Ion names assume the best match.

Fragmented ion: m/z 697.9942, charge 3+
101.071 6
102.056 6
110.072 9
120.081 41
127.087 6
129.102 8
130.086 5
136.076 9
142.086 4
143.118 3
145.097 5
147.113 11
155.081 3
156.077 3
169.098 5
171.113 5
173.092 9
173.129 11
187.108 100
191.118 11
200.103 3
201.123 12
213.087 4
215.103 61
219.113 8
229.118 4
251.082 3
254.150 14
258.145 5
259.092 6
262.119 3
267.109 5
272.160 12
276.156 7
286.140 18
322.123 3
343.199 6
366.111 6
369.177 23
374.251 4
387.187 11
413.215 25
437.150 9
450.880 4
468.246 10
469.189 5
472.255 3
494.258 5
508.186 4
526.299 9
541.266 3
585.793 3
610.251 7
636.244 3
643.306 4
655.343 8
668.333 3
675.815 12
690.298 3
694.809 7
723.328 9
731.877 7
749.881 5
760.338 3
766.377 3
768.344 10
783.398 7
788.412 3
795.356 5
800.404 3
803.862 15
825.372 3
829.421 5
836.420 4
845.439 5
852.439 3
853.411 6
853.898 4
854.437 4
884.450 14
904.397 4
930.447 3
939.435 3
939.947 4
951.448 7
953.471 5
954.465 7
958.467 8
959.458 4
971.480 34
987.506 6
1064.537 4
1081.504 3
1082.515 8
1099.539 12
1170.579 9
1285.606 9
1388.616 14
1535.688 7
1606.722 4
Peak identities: a2 = 187.108, b2 = 215.103, immonium F = 120.081, y8 = 971.480, y3 = 413.215, b4-H2O = 369.177, b3 = 286.140, y14++ = 803.862, int(VAT-H2O) = 254.150, y7 = 884.450, y12 = 1388.616, int(VAT) = 272.160, y9 = 1099.539, int(TV) = 201.123, int(TV-CO) = 173.129, int(AF-CO) = 191.118, y1 = 147.113, b4 = 387.187, b5-H2O = 468.246, y13++ = 768.344, y10 = 1170.579, int(AT) = 173.092, immonium H = 110.072, y4 = 526.299, y11 = 1285.606, int(AFCD) = 437.150, y5 = 655.343, y9-NH3 = 1082.515, y1-H2O = 129.102, int(AF) = 219.113, y6 = 783.398, y12++ = 694.809, y2 = 276.156, y13 = 1535.688, immonium Q = 101.071, immonium E = 102.056, int(ATVA) = 343.199, int(FCD) = 366.111, int(VA) = 171.113, y8-H2O = 953.471, a3 = 258.145, y14-NH3++ = 795.356, y1-NH3 = 130.086, int(HE) = 267.109, int(AT-CO) = 145.097, b9-H2O = 904.397, y14 = 1606.722, y11++ = 643.306, y6-NH3 = 766.377, int(AT-H2O) = 155.081, int(AFC) = 322.123, y17++ = 939.435, y10++ = 585.793, int(AQ) = 200.103, y9-H2O++ = 541.266, int(VA-CO) = 143.118
Peptide matches:
1. DVATVAFCDAQSTQEIHEK 99%
Modifications: none
Precursor mass error: +1.4 ppm
Matched intensity: 77%
Bonds covered: 17 of 18

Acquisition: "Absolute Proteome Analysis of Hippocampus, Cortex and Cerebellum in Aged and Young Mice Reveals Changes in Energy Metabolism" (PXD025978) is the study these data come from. The biological material was derived from Mus musculus. Peptides were produced with trypsin as the protease. Mass spectrometer: Q Exactive HF. Fragmentation method: HCD.